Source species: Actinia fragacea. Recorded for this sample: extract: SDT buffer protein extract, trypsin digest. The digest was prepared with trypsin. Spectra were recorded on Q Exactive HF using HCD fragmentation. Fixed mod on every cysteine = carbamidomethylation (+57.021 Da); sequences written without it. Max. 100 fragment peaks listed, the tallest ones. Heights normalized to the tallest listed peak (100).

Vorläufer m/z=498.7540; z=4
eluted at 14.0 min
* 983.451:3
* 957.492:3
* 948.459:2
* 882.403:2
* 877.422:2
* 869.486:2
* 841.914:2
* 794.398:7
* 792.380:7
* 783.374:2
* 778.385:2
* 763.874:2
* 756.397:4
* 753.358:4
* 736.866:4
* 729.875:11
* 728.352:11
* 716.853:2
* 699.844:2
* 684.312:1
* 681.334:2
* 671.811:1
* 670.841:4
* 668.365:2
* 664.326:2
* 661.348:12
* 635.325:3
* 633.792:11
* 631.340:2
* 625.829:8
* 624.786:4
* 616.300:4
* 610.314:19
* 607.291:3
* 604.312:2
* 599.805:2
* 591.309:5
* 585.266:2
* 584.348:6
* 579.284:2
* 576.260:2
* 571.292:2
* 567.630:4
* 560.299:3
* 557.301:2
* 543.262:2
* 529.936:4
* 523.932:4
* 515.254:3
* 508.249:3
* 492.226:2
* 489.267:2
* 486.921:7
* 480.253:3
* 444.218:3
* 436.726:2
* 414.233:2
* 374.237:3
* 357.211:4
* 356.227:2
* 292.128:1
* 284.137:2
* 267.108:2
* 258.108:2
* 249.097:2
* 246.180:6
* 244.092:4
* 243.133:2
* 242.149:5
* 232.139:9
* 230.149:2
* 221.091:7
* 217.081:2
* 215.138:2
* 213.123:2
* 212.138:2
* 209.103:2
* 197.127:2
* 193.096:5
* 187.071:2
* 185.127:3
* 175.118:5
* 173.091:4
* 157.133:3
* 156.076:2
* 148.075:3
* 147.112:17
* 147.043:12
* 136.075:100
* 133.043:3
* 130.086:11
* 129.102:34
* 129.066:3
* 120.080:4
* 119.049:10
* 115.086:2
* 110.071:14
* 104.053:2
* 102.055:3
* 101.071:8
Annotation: 101.07 imm. Q, 102.06 imm. E, 110.07 imm. H, 129.07 GA internal, 129.10 y1-H2O, 130.09 y1-NH3, 136.08 imm. Y, 147.11 y1, 157.13 AI-CO internal, 185.13 AI internal, 187.07 AD internal, 193.10 a2, 209.10 HA internal, 215.14 IE-CO internal, 221.09 b2, 242.15 GAI internal, 243.13 IE internal, 244.09 DQ internal, 246.18 y2, 249.10 EH-H2O internal, 258.11 AAD internal, 267.11 EH internal, 292.13 b3, 356.23 y3-H2O, 357.21 y3-NH3, 374.24 y3, 486.92 y14^3+, 489.27 y4, 529.94 y15^3+, 557.30 y11^2+, 560.30 y5, 567.63 y16^3+, 591.31 y17^3+, 610.31 y18^3+, 625.83 y12^2+, 631.34 y6, 661.35 y13^2+, 681.33 b13^2+, 716.85 b14^2+, 729.88 y14^2+, 794.40 y15^2+, 957.49 y10
Rank 1: YGAIEHAHRPSAAAADQVK, probability 0.99
Formula: C86H134N28O27
Precursor mass error: -5.2 ppm
Share of listed intensity explained: 64%
Bonds covered: 15 of 18
Observed mass: 1990.987 Da
Residues the ladder does not order: P10-A13